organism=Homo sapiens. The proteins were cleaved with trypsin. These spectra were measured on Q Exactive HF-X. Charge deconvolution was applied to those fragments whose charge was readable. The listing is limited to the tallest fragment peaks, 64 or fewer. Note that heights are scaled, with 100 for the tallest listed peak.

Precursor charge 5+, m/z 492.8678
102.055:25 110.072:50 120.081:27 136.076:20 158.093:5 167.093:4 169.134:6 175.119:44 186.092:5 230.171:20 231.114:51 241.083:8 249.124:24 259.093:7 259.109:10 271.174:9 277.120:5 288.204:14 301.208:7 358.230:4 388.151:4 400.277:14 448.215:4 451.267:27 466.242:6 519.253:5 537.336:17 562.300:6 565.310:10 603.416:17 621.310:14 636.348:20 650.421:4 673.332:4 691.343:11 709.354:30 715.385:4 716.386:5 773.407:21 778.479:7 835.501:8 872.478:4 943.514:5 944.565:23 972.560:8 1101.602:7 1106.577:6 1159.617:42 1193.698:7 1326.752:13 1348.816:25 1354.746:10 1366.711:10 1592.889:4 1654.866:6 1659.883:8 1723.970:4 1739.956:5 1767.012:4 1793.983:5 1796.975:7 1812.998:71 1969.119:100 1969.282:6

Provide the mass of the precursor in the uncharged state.
Neutral mass = 5 × (m/z − 1.00728) = 2459.303 Da.

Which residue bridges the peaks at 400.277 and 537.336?
The two peaks differ by 137.059; this matches histidine (H), residue mass 137.059.

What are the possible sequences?
1) (tmt)-AVHLQGHEGPVYAVHAVYQR (prob. 0.99)

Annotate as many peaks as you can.
110.07	imm. H
175.12	y1+
102.06	imm. E
944.57	a7+
773.41	y6+
136.08	imm. Y
636.35	y5+
230.17	whole tag
537.34	b3+
400.28	b2+
1326.75	a11+
1354.75	b11+
565.31	y4+
835.50	b6+
972.56	b7+
778.48	b5+
1101.60	b8+
301.21	b1+
1106.58	y9+
466.24	y3+
158.09	y1-NH3+
943.51	y8+
650.42	b4+
872.48	y7+

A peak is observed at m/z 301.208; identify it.
m/z 301.208 is assigned as b1+, that is, the first residue (A), charge 1+.

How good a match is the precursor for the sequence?
The computed m/z is 492.8678; the error is therefore 0.0 ppm.

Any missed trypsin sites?
No missed sites.